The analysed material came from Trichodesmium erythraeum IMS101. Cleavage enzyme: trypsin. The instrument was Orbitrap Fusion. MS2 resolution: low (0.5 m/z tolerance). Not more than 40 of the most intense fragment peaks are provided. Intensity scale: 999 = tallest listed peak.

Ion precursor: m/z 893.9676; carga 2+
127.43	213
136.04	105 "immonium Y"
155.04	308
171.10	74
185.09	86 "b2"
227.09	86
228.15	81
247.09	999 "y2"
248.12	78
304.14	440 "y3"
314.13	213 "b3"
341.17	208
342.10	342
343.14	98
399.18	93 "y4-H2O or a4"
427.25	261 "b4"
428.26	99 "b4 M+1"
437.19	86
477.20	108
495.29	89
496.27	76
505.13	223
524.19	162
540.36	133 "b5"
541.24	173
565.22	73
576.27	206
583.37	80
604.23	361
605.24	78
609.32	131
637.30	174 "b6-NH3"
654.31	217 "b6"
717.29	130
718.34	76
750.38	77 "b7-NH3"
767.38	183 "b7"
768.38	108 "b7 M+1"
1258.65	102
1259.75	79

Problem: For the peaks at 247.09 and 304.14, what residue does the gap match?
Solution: A difference of 57.05 is observed; it matches glycine (G), residue mass 57.02.

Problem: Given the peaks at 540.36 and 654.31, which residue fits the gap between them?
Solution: Taking the difference yields 113.95, in agreement with asparagine (N), residue mass 114.04.

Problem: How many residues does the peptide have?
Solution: Length: 16 residues.

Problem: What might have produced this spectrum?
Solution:
#1 LAELINLPEDYVIGPM [99%]

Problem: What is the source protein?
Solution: Nitroreductase (Tery_2657, Q111H3), residues 157 to 172.

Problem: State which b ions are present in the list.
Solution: b2, b3, b4, b5, b6 and b7.